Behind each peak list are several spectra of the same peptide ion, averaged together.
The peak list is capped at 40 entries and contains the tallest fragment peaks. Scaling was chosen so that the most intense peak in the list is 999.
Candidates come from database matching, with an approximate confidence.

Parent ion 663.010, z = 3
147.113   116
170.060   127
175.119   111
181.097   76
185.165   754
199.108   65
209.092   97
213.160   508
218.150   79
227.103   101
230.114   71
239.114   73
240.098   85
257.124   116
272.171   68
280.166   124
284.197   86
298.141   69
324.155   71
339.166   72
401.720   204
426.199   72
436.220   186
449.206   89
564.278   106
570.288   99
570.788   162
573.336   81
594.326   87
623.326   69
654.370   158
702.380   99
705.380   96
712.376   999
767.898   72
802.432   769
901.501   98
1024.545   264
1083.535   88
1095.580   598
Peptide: Q(pyro)PVQQPPEAQVPPQHAPR, good
Monoisotopic mass: 1986.0072 Da | Backbone bonds with an ion: 8 of 17
Annotation:
147.113   116 = none
170.060   127 = none
175.119   111 = y1
181.097   76 = a2
185.165   754 = none
199.108   65 = internal PE-CO
209.092   97 = b2
213.160   508 = none
218.150   79 = none
227.103   101 = internal PE
230.114   71 = none
239.114   73 = none
240.098   85 = none
257.124   116 = internal QQ
272.171   68 = y2
280.166   124 = a3
284.197   86 = none
298.141   69 = internal PEA
324.155   71 = internal PPE
339.166   72 = none
401.720   204 = y7++
426.199   72 = internal PEAQ
436.220   186 = b4
449.206   89 = none
564.278   106 = b5
570.288   99 = none
570.788   162 = none
573.336   81 = none
594.326   87 = none
623.326   69 = none
654.370   158 = none
702.380   99 = none
705.380   96 = y6
712.376   999 = y13++
767.898   72 = y14-NH3++
802.432   769 = y7
901.501   98 = y8
1024.545   264 = none
1083.535   88 = none
1095.580   598 = none

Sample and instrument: The sample is from Escherichia coli. Precursors were fragmented using HCD.